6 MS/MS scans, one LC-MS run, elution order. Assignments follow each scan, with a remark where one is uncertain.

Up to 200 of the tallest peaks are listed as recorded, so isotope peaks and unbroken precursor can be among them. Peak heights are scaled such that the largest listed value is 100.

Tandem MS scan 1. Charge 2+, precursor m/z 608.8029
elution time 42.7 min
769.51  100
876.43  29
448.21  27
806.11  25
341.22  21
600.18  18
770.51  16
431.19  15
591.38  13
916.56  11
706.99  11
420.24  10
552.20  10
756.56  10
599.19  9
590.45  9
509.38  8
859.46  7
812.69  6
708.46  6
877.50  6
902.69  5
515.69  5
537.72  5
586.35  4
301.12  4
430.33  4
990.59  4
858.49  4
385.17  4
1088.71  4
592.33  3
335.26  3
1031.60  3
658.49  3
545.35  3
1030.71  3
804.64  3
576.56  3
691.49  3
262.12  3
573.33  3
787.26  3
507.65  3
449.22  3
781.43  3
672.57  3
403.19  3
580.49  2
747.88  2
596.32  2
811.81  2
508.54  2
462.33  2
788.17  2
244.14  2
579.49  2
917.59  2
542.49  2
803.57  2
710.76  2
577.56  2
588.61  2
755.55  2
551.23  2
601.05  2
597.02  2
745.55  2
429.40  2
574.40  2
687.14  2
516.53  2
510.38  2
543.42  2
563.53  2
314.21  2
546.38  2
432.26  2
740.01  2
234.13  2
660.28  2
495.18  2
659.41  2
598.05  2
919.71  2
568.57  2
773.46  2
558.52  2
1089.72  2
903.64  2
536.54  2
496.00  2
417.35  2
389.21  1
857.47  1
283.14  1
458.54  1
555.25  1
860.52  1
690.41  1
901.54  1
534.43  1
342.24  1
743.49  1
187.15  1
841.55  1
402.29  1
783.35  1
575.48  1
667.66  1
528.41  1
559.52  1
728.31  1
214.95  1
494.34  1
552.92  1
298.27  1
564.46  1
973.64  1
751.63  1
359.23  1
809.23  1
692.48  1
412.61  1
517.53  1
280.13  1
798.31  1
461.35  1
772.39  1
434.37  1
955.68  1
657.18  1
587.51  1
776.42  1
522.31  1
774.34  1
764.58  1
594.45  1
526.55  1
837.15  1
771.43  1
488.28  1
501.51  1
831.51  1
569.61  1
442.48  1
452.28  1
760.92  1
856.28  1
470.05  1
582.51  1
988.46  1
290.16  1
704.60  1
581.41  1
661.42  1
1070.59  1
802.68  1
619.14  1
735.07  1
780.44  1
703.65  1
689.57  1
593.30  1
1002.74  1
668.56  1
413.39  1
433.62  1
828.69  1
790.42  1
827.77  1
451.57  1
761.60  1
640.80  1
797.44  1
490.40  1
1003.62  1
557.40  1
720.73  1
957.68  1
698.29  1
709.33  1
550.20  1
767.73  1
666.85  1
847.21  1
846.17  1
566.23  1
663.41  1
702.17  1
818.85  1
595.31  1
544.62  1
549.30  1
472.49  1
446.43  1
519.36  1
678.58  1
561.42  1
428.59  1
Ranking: {"N[Deamidated]ANFPYPAPPK": 0.85, "NAN[Deamidated]FPYPAPPK": 0.10}
Intensity explained: 46%
Cleavages seen: 7 of 10
What each peak is under the best match:
- y2, 244.14
- b3, 301.12
- y3, 341.22
- a4, 420.24
- b4-H2O, 430.33
- b4-NH3, 431.19
- b4-NH3+i, 432.26
- b4, 448.21
- b4+i, 449.22
- y5, 509.38
- y5+i, 510.38
- b5, 545.35
- precursor-H2O^2, 600.18
- y6, 672.57
- b6, 708.46
- b6+i, 709.33
- y7, 769.51
- y7+i, 770.51
- b8-H2O, 858.49
- b8-NH3, 859.46
- b8-NH3+i, 860.52
- b8, 876.43
- b8+i, 877.50
- y8, 916.56
- y8+i, 917.59
- y9, 1030.71

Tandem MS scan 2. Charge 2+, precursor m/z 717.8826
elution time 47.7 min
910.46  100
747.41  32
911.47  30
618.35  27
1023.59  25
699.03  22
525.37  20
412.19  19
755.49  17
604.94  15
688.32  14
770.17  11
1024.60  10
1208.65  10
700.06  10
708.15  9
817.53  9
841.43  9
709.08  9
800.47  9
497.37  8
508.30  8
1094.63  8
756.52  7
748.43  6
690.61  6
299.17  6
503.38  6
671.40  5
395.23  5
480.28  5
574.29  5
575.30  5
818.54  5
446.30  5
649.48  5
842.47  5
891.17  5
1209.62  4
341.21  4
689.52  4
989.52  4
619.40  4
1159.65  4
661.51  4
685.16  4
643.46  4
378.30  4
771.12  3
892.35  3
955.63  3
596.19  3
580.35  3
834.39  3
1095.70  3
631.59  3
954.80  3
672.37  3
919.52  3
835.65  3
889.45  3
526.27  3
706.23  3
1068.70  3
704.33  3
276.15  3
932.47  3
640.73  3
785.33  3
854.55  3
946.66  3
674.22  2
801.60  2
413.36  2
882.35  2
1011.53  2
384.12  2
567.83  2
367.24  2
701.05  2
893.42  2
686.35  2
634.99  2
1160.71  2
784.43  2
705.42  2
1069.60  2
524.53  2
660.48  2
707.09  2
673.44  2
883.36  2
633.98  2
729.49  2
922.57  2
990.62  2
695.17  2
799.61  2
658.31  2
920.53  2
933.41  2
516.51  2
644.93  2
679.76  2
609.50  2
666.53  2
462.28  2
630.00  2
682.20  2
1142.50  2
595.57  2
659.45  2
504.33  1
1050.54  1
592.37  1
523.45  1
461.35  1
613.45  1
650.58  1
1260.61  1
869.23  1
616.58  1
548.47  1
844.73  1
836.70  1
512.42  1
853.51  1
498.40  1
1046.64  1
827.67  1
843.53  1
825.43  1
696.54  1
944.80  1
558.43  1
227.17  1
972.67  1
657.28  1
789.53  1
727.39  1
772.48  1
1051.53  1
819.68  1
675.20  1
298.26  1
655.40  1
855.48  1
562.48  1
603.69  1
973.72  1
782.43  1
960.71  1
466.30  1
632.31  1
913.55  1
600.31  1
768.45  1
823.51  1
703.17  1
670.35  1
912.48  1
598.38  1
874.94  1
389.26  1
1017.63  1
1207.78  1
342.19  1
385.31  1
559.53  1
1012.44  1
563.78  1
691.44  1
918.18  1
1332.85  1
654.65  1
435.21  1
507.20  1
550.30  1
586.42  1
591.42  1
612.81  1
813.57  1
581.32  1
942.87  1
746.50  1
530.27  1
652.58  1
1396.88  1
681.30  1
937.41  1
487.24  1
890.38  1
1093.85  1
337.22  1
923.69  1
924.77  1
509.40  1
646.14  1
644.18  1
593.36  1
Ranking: {"LLNAIYEN[Deamidated]GGITR": 0.99}
Intensity explained: 53%
Cleavages seen: 9 of 12
What each peak is:
- y2, 276.15
- b3, 341.21
- b4-NH3, 395.23
- b4, 412.19
- b4+i, 413.36
- y4, 446.30
- a5, 497.37
- y5, 503.38
- y5+i, 504.33
- b5-NH3, 508.30
- b5-NH3+i, 509.40
- b5, 525.37
- b5+i, 526.27
- y11^2, 604.94
- y6, 618.35
- y6+i, 619.40
- b6-NH3, 671.40
- b6-NH3+i, 672.37
- b6, 688.32
- y7, 747.41
- y7+i, 748.43
- b7-NH3, 800.47
- b7-NH3+i, 801.60
- b7, 817.53
- b7+i, 818.54
- y8, 910.46
- y8+i, 911.47
- b8, 932.47
- b8+i, 933.41
- b9, 989.52
- b9+i, 990.62
- y9, 1023.59
- y9+i, 1024.60
- y10, 1094.63
- y10+i, 1095.70
- b11, 1159.65
- b11+i, 1160.71
- y11, 1208.65
- y11+i, 1209.62

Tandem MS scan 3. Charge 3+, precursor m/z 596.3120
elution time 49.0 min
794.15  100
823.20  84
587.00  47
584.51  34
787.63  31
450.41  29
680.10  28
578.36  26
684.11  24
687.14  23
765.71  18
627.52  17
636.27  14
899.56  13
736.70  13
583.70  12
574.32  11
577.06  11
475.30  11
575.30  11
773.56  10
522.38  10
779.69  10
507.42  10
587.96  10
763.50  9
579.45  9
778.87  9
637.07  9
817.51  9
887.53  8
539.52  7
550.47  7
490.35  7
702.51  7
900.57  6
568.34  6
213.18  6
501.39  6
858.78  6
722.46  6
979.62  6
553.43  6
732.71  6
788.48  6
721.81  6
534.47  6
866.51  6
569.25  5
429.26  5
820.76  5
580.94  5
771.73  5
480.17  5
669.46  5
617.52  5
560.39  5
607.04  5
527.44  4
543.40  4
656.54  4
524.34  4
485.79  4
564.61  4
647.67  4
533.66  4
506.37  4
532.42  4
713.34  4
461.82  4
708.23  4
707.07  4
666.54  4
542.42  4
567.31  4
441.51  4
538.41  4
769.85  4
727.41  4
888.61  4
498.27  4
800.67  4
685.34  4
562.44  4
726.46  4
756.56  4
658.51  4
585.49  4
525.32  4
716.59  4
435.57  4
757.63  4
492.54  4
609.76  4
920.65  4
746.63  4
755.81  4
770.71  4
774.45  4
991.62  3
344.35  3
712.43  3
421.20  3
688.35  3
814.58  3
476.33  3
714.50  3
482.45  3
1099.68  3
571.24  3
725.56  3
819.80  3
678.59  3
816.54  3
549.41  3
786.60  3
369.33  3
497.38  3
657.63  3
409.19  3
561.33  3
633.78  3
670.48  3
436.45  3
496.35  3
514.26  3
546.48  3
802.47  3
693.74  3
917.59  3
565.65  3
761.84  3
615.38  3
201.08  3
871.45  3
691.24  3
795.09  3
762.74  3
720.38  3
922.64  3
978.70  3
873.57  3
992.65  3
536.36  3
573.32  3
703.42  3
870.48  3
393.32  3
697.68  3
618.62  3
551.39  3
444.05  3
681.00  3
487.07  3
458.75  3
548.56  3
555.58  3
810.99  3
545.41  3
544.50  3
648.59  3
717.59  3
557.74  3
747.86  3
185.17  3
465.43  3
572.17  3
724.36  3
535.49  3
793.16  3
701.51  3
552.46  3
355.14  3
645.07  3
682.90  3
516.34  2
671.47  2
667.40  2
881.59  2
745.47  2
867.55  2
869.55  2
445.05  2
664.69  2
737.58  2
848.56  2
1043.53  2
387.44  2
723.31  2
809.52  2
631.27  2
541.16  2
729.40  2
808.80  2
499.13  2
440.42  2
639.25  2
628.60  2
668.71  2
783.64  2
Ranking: {"VIMSTGLAN[Deamidated]PDLVEQAK": 0.90}
Intensity explained: 10%
Cleavages seen: 6 of 16
What each peak is:
- b2, 213.18
- y8^2, 450.41
- y4, 475.30
- y4+i, 476.33
- y5, 574.32
- b8, 773.56
- b8+i, 774.45
- y15^2, 787.63
- y7, 802.47
- y8, 899.56
- y8+i, 900.57

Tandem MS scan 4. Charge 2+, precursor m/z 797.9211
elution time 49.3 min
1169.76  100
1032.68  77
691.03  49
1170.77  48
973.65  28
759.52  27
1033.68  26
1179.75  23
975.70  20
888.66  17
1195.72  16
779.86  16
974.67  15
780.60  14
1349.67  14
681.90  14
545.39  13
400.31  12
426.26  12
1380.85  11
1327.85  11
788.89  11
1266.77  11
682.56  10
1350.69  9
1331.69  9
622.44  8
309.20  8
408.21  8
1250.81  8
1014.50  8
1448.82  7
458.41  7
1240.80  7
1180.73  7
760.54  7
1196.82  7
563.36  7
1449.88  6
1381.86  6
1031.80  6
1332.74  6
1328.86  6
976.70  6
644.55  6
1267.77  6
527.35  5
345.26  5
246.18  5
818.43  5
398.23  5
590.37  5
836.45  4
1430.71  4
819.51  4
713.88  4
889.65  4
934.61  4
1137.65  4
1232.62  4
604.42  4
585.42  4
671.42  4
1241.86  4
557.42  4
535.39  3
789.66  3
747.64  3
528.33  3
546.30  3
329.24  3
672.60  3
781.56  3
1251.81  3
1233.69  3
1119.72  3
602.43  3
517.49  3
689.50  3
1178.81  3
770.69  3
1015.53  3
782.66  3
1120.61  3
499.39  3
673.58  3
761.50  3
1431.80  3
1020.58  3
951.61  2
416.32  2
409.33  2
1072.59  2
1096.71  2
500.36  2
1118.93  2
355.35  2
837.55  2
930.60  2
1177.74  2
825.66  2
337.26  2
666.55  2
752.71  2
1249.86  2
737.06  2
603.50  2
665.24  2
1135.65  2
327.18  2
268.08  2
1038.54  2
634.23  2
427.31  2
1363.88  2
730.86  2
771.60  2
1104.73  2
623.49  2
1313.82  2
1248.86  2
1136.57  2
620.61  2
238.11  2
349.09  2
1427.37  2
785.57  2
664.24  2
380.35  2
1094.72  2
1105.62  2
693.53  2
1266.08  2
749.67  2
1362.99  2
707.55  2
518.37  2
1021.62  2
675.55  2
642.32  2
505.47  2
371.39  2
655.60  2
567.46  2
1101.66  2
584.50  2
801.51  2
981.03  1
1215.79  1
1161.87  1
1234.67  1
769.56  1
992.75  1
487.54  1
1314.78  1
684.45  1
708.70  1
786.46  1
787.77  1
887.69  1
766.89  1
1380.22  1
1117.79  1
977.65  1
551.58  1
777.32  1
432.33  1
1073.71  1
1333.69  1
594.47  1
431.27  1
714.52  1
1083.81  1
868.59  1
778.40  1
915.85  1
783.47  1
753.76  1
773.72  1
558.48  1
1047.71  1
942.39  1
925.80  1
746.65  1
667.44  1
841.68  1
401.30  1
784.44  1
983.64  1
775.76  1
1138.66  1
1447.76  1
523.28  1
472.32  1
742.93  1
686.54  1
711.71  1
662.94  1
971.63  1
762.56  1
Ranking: {"TINSFGSEN[Deamidated]SVLVVK": 0.99}
Intensity explained: 42%
Cleavages seen: 13 of 14
What each peak is:
- b3, 329.24
- y3, 345.26
- b4-H2O, 398.23
- b4, 416.32
- y4, 458.41
- a5, 535.39
- b5-H2O, 545.39
- y5, 557.42
- y5+i, 558.48
- b5, 563.36
- b6-H2O, 602.43
- y6, 644.55
- b7-H2O, 689.50
- y13^2, 691.03
- y7, 759.52
- y7+i, 760.54
- precursor-H2O^2, 788.89
- b8-H2O, 818.43
- b8, 836.45
- b8+i, 837.55
- y8, 888.66
- y8+i, 889.65
- b9, 951.61
- y9, 975.70
- y9+i, 976.70
- b10-H2O, 1020.58
- b10-H2O+i, 1021.62
- y10, 1032.68
- y10+i, 1033.68
- b10, 1038.54
- b11, 1137.65
- b11+i, 1138.66
- y11, 1179.75
- y11+i, 1180.73
- b12-H2O, 1232.62
- b12, 1250.81
- b12+i, 1251.81
- y12, 1266.77
- y12+i, 1267.77
- b13-H2O, 1331.69
- b13, 1349.67
- b13+i, 1350.69
- y13, 1380.85
- y13+i, 1381.86
- b14, 1448.82
- b14+i, 1449.88

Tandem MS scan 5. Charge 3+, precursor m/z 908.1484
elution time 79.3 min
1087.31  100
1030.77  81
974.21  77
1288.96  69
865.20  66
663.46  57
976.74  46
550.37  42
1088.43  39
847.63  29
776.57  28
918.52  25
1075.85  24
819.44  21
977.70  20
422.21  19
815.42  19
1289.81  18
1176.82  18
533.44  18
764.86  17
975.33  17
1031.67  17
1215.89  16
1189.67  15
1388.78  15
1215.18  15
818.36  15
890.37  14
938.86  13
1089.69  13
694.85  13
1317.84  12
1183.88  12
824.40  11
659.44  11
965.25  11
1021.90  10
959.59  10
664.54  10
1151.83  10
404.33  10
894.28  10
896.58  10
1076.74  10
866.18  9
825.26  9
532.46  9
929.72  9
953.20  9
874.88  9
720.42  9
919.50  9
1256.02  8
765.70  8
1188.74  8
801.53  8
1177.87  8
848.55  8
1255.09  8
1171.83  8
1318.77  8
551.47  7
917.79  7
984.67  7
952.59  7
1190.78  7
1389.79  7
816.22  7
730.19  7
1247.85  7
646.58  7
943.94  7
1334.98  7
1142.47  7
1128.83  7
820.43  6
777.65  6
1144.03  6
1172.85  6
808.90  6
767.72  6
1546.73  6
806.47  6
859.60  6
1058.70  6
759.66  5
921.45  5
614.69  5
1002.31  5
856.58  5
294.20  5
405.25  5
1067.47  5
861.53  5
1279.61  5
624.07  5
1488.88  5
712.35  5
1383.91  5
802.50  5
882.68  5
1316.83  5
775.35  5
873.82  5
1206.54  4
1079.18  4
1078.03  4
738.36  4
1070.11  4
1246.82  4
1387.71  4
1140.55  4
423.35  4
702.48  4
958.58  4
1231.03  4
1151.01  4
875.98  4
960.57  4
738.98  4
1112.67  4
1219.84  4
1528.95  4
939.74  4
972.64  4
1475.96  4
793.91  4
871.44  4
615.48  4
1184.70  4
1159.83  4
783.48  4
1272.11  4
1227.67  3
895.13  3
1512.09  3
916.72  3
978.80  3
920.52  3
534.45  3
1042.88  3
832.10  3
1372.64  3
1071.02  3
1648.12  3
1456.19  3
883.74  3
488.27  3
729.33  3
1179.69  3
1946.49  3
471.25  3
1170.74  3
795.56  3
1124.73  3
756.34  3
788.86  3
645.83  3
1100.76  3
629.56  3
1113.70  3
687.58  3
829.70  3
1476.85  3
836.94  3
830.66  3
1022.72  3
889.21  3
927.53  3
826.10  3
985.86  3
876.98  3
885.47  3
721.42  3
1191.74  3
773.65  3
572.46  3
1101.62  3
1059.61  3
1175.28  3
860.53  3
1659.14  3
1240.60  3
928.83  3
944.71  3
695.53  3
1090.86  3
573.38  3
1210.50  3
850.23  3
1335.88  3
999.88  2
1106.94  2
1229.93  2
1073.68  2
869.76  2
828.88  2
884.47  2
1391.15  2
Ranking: {"VN[Deamidated]AASEFVVGLTGAASATVEALIQQFK": 0.85}
Intensity explained: 58%
Cleavages seen: 21 of 26
What each peak is:
- y2, 294.20
- y3-H2O, 404.33
- y3, 422.21
- y3+i, 423.35
- y4-H2O, 532.46
- y4, 550.37
- y4+i, 551.47
- b14^2, 659.44
- y5, 663.46
- y5+i, 664.54
- b7, 720.42
- b7+i, 721.42
- b17-H2O^2, 764.86
- y6, 776.57
- y6+i, 777.65
- b8-H2O, 801.53
- b18-H2O^2, 815.42
- y16^2, 818.36
- b8, 819.44
- b8+i, 820.43
- b18^2, 824.40
- y7, 847.63
- y7+i, 848.55
- b19-H2O^2, 865.20
- y17^2, 874.88
- y18-H2O^2, 894.28
- b9, 918.52
- b9+i, 919.50
- b20-H2O^2, 929.72
- b20^2, 938.86
- y8-NH3, 959.59
- y8-NH3+i, 960.57
- b21-H2O^2, 965.25
- b21^2, 974.21
- y8, 976.74
- y8+i, 977.70
- b22^2, 1030.77
- y21^2 or y9, 1075.85
- b23^2, 1087.31
- y10, 1176.82
- y10+i, 1177.87
- y23^2, 1183.88
- b12, 1189.67
- b12+i, 1190.78
- b25^2, 1215.18
- b13, 1246.82
- y11, 1247.85
- b26^2, 1288.96
- b14 or y12-NH3, 1317.84
- b15, 1388.78
- b15+i, 1389.79

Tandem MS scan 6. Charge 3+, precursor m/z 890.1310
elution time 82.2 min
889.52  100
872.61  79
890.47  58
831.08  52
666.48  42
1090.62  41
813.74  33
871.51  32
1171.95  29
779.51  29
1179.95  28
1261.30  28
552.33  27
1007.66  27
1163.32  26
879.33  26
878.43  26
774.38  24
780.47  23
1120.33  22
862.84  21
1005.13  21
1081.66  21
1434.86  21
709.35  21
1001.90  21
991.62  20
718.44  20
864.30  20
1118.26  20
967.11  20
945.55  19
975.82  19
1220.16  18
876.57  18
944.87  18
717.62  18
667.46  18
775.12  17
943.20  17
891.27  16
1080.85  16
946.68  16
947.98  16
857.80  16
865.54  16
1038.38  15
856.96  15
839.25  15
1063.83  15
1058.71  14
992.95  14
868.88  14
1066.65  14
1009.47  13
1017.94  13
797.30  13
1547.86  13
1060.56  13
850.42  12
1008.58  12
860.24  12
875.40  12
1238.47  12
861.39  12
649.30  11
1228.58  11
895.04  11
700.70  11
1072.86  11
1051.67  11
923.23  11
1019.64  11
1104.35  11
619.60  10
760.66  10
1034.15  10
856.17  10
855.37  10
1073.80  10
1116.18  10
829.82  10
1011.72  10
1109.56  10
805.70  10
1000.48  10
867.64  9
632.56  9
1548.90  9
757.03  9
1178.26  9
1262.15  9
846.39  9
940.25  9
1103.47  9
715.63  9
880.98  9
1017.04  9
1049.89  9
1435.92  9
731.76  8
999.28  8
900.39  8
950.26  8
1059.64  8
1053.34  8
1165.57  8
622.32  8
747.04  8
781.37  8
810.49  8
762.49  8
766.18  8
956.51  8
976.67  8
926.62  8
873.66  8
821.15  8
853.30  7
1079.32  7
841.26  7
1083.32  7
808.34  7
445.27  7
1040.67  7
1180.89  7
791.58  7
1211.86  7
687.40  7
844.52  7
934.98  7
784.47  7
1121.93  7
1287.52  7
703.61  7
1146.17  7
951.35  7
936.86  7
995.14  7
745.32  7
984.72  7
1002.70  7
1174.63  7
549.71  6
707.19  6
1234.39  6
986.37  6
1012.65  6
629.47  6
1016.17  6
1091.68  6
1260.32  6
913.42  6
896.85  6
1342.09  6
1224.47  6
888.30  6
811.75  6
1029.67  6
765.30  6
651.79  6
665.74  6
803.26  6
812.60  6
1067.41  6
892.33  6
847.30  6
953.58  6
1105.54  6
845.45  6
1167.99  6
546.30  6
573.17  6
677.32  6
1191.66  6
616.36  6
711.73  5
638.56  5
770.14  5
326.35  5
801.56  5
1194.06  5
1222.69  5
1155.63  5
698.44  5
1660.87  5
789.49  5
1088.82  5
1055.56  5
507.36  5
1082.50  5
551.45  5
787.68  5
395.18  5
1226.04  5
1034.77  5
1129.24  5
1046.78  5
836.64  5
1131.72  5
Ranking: {"VLLYGTASADVTQ[Deamidated]DIIDLLNNQYK": 0.50, "VLLYGTASADVTQDIIDLLN[Deamidated]NQYK": 0.15, "VLLYGTASADVTQDIIDLLNNQYK selected as M+1": 0.10}
What each peak is under the best match:
- b3, 326.35
- b5, 546.30
- y4, 552.33
- b6-H2O, 629.47
- y5, 666.48
- y5+i, 667.46
- b7 or b14^2, 718.44
- b15^2, 775.12
- y6, 779.51
- b9, 876.57
- b18^2, 945.55
- b10, 991.62
- y8, 1007.66
- y8+i, 1008.58
- y18^2, 1011.72
- b11 or y20^2, 1090.62
- b21^2, 1116.18
- y21^2, 1171.95
- b22^2, 1179.95
- b12, 1191.66
- y22^2, 1228.58

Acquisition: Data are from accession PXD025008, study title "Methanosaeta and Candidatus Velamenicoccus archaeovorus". The protease used was trypsin. Which instrument and fragmentation? LTQ Orbitrap Velos and CID. MS2 resolution: low (0.5 m/z tolerance).